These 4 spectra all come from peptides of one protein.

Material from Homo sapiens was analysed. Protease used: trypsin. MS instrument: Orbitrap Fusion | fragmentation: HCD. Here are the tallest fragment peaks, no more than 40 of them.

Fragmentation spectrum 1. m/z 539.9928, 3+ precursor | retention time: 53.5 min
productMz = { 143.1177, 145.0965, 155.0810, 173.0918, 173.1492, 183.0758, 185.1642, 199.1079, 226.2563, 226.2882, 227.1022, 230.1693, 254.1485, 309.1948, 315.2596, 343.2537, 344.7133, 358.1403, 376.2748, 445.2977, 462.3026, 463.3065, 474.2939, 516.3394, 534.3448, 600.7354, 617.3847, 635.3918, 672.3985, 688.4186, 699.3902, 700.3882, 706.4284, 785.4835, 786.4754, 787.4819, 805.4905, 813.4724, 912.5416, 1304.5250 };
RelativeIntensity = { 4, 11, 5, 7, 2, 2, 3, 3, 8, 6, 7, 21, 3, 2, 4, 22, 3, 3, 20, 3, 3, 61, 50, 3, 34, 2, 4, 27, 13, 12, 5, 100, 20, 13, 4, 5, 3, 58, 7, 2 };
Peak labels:
* 376.27 = y1 +K(+229.16)
* 463.31 = y2 +S
* 534.34 = y3 +A
* 635.39 = y4 +T
* 706.43 = y5 +A
* 805.49 = y6 +V
* 343.25 = b1 +(+229.16)-L
* 474.29 = b2 +M
* 700.39 = b4 +PE
* 813.47 = b5 +I
* 912.54 = b6 +V
* 445.30 = y2-18
* 617.38 = y4-18
* 309.19 = y4-18^2
* 688.42 = y5-18
* 344.71 = y5-18^2
* 787.48 = y6-18
* 315.26 = a1
* 672.40 = a4
* 785.48 = a5
* 145.10 = AT-28 internal
* 155.08 = AT-18 internal
* 173.09 = AT internal
* 199.11 = PE-28 internal
* 227.10 = PE internal
* 358.14 = MPE internal
* 230.17 = cleaved tag
Matches:
* (+229.16)-LMPEIVATASK(+229.16): 99%

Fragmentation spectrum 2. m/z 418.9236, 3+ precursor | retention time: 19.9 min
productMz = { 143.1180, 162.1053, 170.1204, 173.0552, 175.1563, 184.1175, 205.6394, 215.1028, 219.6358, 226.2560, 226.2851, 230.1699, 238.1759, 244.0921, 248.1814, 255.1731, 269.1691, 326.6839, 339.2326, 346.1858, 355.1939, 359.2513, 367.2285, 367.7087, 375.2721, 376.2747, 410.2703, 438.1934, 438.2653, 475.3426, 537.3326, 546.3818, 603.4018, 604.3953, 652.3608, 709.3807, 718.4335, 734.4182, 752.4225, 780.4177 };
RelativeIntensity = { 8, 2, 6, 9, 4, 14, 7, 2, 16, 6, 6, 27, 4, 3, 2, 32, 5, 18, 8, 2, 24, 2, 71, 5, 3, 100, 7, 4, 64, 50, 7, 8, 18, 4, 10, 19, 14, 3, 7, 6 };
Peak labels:
* 376.27 = y1 +K(+229.16)
* 475.34 = y2 +V
* 238.18 = y2^2
* 546.38 = y3 +A
* 603.40 = y4 +G
* 718.43 = y5 +D
* 367.23 = b1 +(+229.16)-H
* 184.12 = b1^2
* 438.27 = b2 +A
* 219.64 = b2^2
* 537.33 = b3 +V
* 269.17 = b3^2
* 652.36 = b4 +D
* 326.68 = b4^2
* 709.38 = b5 +G
* 355.19 = b5^2
* 780.42 = b6 +A
* 359.25 = y1-17
* 346.19 = b5-18^2
* 339.23 = a1
* 410.27 = a2
* 752.42 = a6
* 173.06 = DG internal
* 215.10 = VD internal
* 244.09 = DGA internal
* 230.17 = cleaved tag
Matches:
* (+229.16)-HAVDGAVK(+229.16): 99%

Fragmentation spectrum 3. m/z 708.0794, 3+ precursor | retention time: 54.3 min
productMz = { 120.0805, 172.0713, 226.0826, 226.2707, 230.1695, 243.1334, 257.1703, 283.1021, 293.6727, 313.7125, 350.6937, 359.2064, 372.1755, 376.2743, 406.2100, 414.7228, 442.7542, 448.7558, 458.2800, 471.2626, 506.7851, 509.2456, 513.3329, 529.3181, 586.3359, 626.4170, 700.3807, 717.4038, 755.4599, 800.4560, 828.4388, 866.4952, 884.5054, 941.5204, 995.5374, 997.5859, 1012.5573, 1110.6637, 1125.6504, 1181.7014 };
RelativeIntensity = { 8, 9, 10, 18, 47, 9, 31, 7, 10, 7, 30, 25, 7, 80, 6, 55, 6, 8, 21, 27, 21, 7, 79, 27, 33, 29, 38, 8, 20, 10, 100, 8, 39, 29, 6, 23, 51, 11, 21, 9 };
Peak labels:
* 376.27 = y1 +K(+229.16)
* 513.33 = y2 +H
* 257.17 = y2^2
* 626.42 = y3 +L
* 313.71 = y3^2
* 755.46 = y4 +E
* 884.51 = y5 +E
* 442.75 = y5^2
* 997.59 = y6 +I
* 1110.66 = y7 +L
* 1181.70 = y8 +A
* 458.28 = b2 +(+229.16)-LD
* 529.32 = b3 +A
* 586.34 = b4 +G
* 700.38 = b5 +N
* 828.44 = b6 +Q
* 941.52 = b7 +L
* 1012.56 = b8 +A
* 1125.65 = b9 +L
* 866.50 = y5-18
* 995.54 = b8-17
* 172.07 = GN internal
* 243.13 = IE internal
* 372.18 = IEE internal
* 230.17 = cleaved tag
Matches:
* (+229.16)-LDAGNQLALIEELHK(+229.16): 99%

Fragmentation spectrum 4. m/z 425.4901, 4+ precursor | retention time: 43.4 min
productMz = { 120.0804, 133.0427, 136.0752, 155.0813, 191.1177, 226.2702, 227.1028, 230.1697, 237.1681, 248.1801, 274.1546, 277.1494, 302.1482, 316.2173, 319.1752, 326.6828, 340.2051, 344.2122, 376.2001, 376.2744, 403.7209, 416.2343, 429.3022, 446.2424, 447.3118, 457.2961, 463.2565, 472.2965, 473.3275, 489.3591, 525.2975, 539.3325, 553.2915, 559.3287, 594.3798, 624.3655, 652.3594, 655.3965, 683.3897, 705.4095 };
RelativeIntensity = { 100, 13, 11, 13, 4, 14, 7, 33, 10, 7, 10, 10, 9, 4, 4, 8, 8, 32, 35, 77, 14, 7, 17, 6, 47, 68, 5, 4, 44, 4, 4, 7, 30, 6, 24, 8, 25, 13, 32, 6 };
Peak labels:
* 376.27 = y1 +K(+229.16)
* 473.33 = y2 +P
* 237.17 = y2^2
* 416.23 = b2 +(+229.16)-GE
* 553.29 = b3 +H
* 277.15 = b3^2
* 652.36 = b4 +V
* 326.68 = b4^2
* 403.72 = b6^2 +PG
* 525.30 = a3
* 624.37 = a4
* 155.08 = PG internal
* 302.15 = PGF internal
* 120.08 = immonium F
* 133.04 = immonium C(cam)
* 230.17 = cleaved tag
Matches:
* (+229.16)-GEHVPGFC(+57.02)LPK(+229.16): 99%

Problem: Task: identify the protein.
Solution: Stalled ribosome sensor GCN1 (GCN1, Q92616).